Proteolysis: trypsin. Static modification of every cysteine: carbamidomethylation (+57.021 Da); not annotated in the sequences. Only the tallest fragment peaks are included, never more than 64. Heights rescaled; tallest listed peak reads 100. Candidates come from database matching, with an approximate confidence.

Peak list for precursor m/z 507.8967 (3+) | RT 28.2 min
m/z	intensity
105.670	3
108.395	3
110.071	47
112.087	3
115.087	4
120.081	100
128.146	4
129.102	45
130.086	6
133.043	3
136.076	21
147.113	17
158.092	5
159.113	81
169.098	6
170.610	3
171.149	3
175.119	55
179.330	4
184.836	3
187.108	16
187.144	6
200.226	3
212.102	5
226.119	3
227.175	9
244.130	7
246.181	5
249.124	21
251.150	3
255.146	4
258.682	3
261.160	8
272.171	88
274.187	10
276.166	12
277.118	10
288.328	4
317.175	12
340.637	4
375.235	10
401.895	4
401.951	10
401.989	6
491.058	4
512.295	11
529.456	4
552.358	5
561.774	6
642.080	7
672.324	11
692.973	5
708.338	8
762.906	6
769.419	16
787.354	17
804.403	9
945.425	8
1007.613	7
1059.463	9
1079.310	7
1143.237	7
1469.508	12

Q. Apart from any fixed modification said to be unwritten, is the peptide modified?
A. None to report.

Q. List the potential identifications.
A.
* SVFENGTDCHVTR (prob. 99%)

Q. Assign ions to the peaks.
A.
120.08 immonium F
159.11 a2
175.12 y1
110.07 immonium H
249.12 internal-FE-CO
787.35 y6
187.11 b2
276.17 y2
512.30 y4
672.32 y5
277.12 internal-FE
375.24 y3
1059.46 y9
945.43 y8
169.10 b2-H2O
158.09 y1-NH3
112.09 immonium R-NH3
133.04 immonium C(cam)

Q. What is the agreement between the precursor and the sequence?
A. By calculation the m/z is 507.8965, which means an error of +0.3 ppm.

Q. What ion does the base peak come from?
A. The signal at m/z 120.081 is annotated immonium F: the immonium ion of phenylalanine.